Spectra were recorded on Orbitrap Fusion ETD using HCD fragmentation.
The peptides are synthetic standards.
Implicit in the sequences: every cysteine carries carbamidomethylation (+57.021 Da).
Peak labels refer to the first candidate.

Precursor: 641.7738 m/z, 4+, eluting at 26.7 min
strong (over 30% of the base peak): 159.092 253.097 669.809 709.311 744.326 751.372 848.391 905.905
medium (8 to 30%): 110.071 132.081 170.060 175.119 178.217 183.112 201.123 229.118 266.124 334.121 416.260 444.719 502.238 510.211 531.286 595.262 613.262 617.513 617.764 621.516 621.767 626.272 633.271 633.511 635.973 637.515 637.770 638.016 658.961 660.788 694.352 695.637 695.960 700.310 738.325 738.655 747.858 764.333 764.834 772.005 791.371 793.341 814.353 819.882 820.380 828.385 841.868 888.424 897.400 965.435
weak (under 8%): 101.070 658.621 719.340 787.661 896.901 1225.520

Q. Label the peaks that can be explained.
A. Q immonium at 101.07 | H immonium at 110.07 | W immonium at 159.09 | y1 at 175.12 | int. DH at 253.10 | int. QH at 266.12 | b2 at 334.12 | y4 at 416.26 | y8 2+ at 444.72 | y9 2+ at 502.24 | b7 2+ at 510.21 | y5 at 531.29 | y11 2+ at 595.26 | prec-NH3 4+ at 637.52 | prec-NH3 4+ 13C at 637.77 | prec-NH3 4+ 13C2 at 638.02 | y17 3+ at 658.62 | y17 3+ 13C at 658.96 | y12 2+ at 660.79 | y6 at 694.35 | y13-H2O 2+ at 700.31 | y13 2+ at 709.31 | y19 3+ at 744.33 | y7 at 751.37 | y14-H2O 2+ at 764.33 | y14-NH3 2+ at 764.83 | y20 3+ at 793.34 | y15 2+ at 841.87 | y8 at 888.42 | y16-H2O 2+ at 896.90 | y16-NH3 2+ at 897.40 | y16 2+ at 905.91

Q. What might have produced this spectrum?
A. WM[Oxidation]EQYQHQPMADDHGYDAVAR (confidence 99%)

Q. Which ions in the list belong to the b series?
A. b2 and b7.

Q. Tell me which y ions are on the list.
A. y1, y4, y5, y6, y7, y8, y9, y11, y12, y13, y15, y16, y17, y19 and y20.

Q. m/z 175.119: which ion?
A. m/z: 175.119 | Ion: y1 | Description: the last residue (R), charge 1+